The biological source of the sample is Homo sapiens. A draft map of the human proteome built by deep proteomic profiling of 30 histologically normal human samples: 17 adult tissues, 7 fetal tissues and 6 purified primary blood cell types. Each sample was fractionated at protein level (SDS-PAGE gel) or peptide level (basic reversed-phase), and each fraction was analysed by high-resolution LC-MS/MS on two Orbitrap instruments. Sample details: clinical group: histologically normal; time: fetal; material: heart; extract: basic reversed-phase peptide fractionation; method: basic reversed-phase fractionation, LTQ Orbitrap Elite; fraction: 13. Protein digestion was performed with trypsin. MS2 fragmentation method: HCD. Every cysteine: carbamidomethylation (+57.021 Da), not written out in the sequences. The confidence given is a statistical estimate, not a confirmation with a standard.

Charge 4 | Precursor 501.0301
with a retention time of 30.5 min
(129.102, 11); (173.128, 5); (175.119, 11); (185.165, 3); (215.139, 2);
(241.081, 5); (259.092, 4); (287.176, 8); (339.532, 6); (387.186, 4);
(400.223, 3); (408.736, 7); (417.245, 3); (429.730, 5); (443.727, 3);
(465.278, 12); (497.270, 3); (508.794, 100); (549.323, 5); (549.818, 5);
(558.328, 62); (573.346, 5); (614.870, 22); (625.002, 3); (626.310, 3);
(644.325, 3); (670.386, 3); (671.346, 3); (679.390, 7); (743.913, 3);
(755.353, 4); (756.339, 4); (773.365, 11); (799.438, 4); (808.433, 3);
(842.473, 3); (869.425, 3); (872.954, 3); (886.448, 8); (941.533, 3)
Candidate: KKEEEELVSLKDRIER
Probability correct: 99%
Alternatives: none
PTMs: none; Theoretical neutral mass: 2000.0902 Da; Error: +0.5 ppm; Explained intensity: 93%; Taxon: Homo sapiens; Neutral mass: 2000.091 Da; Residues whose order the peaks leave open: K11-D12, I14-E15
Fragment matches: 129.102 b2^2, 175.119 y1, 241.081 internal-EE-18, 259.092 internal-EE, 287.176 y4^2, 339.532 y8^3, 387.186 b6^2, 408.736 y6^2, 417.245 y3, 443.727 b7^2, 465.278 y7^2, 497.270 b4-18, 508.794 y8^2, 549.323 y9-18^2, 549.818 y9-17^2, 558.328 y9^2, 573.346 y4, 614.870 y10^2, 625.002 y15^3, 626.310 b5-18, 644.325 b5, 670.386 y11-18^2, 671.346 y5-17, 679.390 y11^2, 743.913 y12^2, 755.353 b6-18, 756.339 b6-17, 773.365 b6, 799.438 y6-17, 808.433 y13^2, 869.425 b7-17, 872.954 y14^2, 886.448 b7